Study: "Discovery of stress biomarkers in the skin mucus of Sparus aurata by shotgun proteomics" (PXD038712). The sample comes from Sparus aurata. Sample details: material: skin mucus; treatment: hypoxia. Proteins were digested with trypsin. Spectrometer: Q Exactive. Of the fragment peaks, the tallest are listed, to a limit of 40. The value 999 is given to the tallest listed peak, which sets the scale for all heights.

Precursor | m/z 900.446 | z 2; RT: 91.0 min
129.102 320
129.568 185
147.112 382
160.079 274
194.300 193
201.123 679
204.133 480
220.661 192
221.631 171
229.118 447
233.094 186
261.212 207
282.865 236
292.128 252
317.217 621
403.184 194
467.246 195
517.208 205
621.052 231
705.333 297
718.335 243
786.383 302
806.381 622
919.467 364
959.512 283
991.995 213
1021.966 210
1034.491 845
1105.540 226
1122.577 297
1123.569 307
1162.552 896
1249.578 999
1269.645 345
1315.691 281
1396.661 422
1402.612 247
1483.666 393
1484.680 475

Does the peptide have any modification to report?
No reportable modification.

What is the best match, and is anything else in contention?
DLSSQFYLREEDLGK
Estimated confidence: very strong, 99%

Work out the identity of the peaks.
* 147.112 = y1
* 204.133 = y2
* 317.217 = y3
* 959.512 = y8
* 1122.577 = y9
* 1269.645 = y10
* 786.383 = y13^2
* 229.118 = b2
* 403.184 = b4
* 1483.666 = b12
* 129.102 = y1-H2O
* 1105.540 = y9-NH3
* 201.123 = a2
* 1484.680 = b12 isotope